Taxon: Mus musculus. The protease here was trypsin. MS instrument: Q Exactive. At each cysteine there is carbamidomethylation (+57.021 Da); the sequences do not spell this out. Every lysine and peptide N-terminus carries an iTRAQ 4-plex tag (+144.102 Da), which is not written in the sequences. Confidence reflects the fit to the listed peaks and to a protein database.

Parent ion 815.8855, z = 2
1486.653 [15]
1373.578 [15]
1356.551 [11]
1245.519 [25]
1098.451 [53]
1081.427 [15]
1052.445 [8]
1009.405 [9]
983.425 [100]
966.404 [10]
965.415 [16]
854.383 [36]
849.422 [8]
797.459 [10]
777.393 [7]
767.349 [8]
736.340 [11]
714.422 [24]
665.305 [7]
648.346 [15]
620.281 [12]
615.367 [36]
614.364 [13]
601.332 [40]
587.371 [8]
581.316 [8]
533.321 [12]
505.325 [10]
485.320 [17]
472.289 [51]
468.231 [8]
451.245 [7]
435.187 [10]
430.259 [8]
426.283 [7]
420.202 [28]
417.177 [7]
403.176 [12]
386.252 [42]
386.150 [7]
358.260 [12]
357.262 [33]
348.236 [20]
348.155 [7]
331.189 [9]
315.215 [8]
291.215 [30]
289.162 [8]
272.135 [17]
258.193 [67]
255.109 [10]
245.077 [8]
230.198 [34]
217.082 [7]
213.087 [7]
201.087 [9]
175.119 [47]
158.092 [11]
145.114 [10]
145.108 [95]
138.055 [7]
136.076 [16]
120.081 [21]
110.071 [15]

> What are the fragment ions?
y1 +R at 175.119, y2 +N at 289.162, y3 +M at 420.202, y5 +AE at 620.281, y6 +F at 767.349, y7 +S at 854.383, y8 +E at 983.425, y9 +N[Deamidated] at 1098.451, y10 +F at 1245.519, y11 +Q at 1373.578, b1 +I at 258.193, b2 +Q at 386.252, b3 +F at 533.321, b4 +N[Deamidated] at 648.346, b5 +E at 777.393, y1-NH3 at 158.092, y2-NH3 at 272.135, y3-NH3 at 403.176, y8-H2O at 965.415, y8-NH3 at 966.404, y9-NH3 at 1081.427, y11-NH3 at 1356.551, a1 at 230.198, a2 at 358.260, a3 at 505.325, internal AE at 201.087, internal ES at 217.082, internal N[Deamidated]E at 245.077, internal FAE at 348.155, internal ESFA at 435.187, imm(F) at 120.081, tag ion at 145.108

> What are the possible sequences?
IQFN[Deamidated]ESFAEMNR
Est. probability: 99%

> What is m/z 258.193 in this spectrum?
m/z: 258.193 | Ion: b1 | Description: the first residue (I), charge 1+

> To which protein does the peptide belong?
Cytochrome c oxidase subunit 4 isoform 1, mitochondrial (Cox4i1, P19783), residues 84 to 95.

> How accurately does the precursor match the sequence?
Using the theoretical m/z of 815.8862, one obtains an error of -0.9 ppm.